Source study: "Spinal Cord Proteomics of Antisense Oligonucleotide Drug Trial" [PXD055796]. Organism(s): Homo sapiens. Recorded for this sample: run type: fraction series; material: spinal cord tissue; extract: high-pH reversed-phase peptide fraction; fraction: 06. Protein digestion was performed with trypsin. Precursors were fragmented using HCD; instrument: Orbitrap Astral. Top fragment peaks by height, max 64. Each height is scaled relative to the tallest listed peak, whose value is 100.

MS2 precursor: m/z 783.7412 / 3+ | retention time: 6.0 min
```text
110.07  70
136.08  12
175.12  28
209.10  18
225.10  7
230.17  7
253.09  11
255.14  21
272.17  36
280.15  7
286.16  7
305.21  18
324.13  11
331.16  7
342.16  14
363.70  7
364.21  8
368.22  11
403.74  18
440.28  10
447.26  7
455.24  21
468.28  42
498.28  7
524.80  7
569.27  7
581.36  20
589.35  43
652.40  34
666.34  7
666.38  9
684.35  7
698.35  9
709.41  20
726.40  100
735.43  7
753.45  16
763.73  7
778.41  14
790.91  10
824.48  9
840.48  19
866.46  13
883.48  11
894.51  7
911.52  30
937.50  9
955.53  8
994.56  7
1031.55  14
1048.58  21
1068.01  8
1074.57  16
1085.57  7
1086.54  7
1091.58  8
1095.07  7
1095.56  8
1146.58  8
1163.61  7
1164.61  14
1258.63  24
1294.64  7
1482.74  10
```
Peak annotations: 110.07 is imm. H; 136.08 is imm. Y; 175.12 is y1; 209.10 is internal HA; 225.10 is internal DH-CO; 253.09 is internal DH; 255.14 is y2-NH3; 272.17 is y2; 305.21 is intact tag; 342.16 is internal HGF; 363.70 is y6 2+; 440.28 is a1; 455.24 is internal HGFL; 468.28 is b1; 581.36 is b2; 589.35 is y5; 652.40 is b3; 698.35 is b10 2+; 726.40 is y6; 735.43 is b4-H2O; 753.45 is b4; 824.48 is b5; 866.46 is y7-NH3; 883.48 is y7; 911.52 is b6; 937.50 is y8-NH3; 994.56 is b7-H2O; 1074.57 is y9-NH3; 1091.58 is y9; 1258.63 is b9
Candidate: (+304.21)-YLATASTMDHAR(+0.98)HGFLPR
Probability: 0.90
Chemical formula: C98[13C]7H162N28[15N]2O29S
Calculated mass: 2348.2020 Da
Source protein: Myelin basic protein (MBP, P02686)
Location: 148-165
Measured neutral mass: 2348.202 Da